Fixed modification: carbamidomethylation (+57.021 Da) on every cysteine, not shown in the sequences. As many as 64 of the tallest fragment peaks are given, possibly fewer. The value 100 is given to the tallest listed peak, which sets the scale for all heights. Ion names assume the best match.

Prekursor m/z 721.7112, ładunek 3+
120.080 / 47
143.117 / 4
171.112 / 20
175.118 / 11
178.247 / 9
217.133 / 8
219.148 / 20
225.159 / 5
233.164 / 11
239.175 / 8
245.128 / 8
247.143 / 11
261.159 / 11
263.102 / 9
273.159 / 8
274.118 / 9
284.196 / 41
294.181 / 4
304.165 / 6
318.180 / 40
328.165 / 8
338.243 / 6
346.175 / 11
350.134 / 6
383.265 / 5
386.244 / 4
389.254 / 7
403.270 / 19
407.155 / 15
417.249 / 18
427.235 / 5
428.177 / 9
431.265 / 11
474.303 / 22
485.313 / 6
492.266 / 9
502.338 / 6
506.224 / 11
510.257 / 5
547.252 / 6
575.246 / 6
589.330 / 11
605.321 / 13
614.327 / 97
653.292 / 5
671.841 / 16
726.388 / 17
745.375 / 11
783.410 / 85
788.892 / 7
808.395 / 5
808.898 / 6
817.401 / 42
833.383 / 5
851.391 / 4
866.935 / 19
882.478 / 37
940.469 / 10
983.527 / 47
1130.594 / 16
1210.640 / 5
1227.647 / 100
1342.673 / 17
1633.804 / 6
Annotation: Imm-F (120.080) | a2 (143.117) | b2 (171.112) | y1 (175.118) | int(PF-CO) (217.133) | int(FV-CO) (219.148) | int(LF-CO) (233.164) | int(PF) (245.128) | int(FV) (247.143) | int(LF) (261.159) | int(FD) (263.102) | b3 (284.196) | int(FVG) (304.165) | int(GLF) (318.180) | int(PFT-H2O) (328.165) | int(PFT) (346.175) | int(SFD) (350.134) | a4 (403.270) | int(GSFD) (407.155) | int(GLFV) (417.249) | b4 (431.265) | y4 (474.303) | y9(2+) (492.266) | y5 (589.330) | y11-H2O(2+) (605.321) | y11(2+) (614.327) | y12(2+) (671.841) | y6 (726.388) | y13(2+) (745.375) | y7 (783.410) | y14(2+) (788.892) | y15-H2O(2+) (808.395) | y15-H2O(2+) M+1 (808.898) | y15(2+) (817.401) | y16(2+) (866.935) | y8 (882.478) | y17(2+) (940.469) | y9 (983.527) | y10 (1130.594) | y11 (1227.647) | y12 (1342.673) | y15 (1633.804)
Shortlist:
1) IGLFVGSFDPFTVGHDSIVR, confident
PTMs: none; Chemical formula: C101H151N25O28; Theoretical neutral mass: 2162.1160 Da; Mass error: -2.0 ppm; Intensity explained: 87%; Bonds covered: 16 of 19; Source protein: Phosphopantetheine adenylyltransferase (coaD, A0AAD1BGD0); Protein positions: 28-47; Organism: Prevotella intermedia; Precursor neutral mass: 2162.112 Da; Order not shown by the fragments: I1-G2, S17-V19

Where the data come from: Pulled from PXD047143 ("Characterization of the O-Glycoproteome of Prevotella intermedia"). Species of origin: Prevotella intermedia ATCC 25611 = DSM 20706. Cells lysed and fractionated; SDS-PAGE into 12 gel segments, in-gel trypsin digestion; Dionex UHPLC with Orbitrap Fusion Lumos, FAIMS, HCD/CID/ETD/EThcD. Conditions of this sample: strain: ATCC 25611. Proteins were digested with trypsin. Tandem mass spectra were obtained on Orbitrap Fusion Lumos.